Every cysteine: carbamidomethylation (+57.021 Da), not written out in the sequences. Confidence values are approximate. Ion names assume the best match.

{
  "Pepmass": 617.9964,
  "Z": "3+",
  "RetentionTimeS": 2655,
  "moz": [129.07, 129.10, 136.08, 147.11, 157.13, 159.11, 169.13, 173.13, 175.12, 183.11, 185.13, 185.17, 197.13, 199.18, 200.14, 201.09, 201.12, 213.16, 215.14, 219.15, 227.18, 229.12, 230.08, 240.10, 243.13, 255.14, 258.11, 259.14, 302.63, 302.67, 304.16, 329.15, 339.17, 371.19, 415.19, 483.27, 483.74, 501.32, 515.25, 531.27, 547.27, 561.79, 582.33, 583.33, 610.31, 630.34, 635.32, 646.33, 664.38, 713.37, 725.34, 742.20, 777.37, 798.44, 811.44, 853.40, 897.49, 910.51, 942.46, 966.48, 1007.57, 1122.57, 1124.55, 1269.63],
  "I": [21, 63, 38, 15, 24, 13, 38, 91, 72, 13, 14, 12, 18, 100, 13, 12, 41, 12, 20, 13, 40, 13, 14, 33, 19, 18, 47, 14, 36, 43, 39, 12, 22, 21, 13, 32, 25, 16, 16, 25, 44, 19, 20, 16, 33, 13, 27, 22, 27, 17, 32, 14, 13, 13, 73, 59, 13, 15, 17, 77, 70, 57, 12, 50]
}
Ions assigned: 175.12 (y1); 610.31 (y4); 725.34 (y5); 853.40 (y6); 966.48 (y7); 483.74 (y7++); 1122.57 (y9); 561.79 (y9++); 1269.63 (y10); 635.32 (y10++); 227.18 (b2); 199.18 (a2); 304.16 (internal VFG); 371.19 (internal LEQ)
Peptide: ILEQVFGVIQDCFKR (99%)
Chemical formula: C84H134N22O23S
Theoretical neutral mass: 1850.9713 Da
Precursor mass error: -2.1 ppm
Cleavages seen: 8 of 14
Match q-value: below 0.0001
Protein match: histidine--tRNA ligase (EmuJ_001008100, A0A068YCT0)
Protein's organism: Echinococcus multilocularis
Measured neutral mass: 1850.967 Da
Probable second peptide in the scan: SISVDNVEPVFYNLVR (3+, m/z 617.66): 201.12 (b2); 501.32 (y4); 664.38 (y5); 811.44 (y6); 1007.57 (y8)

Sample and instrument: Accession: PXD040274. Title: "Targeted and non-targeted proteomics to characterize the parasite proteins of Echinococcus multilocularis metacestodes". Organism(s): Echinococcus multilocularis. Sample details: material: metacestode vesicle tissue; method: nanoLC C18, Q Exactive, data-dependent label-free. enzyme=trypsin. Fragmentation was carried out by HCD.